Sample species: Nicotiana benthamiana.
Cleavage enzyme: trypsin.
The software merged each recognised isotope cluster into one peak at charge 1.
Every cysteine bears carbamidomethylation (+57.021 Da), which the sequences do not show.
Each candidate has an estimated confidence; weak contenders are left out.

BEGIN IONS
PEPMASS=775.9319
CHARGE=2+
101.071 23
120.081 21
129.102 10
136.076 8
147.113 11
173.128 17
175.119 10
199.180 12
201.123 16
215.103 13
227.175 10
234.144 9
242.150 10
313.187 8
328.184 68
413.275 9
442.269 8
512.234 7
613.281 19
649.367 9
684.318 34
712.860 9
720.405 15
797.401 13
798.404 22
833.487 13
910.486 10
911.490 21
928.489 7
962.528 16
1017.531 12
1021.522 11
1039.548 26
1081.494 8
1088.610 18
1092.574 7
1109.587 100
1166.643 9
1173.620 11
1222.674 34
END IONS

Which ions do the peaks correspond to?
101.071 (imm(Q)), 120.081 (imm(F)), 129.102 (y1-H2O), 147.113 (y1), 173.128 (a2), 201.123 (b2), 313.187 (internal-ALQ), 442.269 (b4), 649.367 (y5), 720.405 (y6), 833.487 (y7), 962.528 (y8), 1092.574 (y9-NH3), 1109.587 (y9), 1222.674 (y10)

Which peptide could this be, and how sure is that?
1) SLQLFEIALQNFK - 99%
Apparently also in the isolation window: VDLIAQLIATYDSK (2+, m/z 775.43): 215.103 (b2), 234.144 (y2), 328.184 (b3), 512.234 (y4), 613.281 (y5), 684.318 (y6), 797.401 (y7), 910.486 (y8)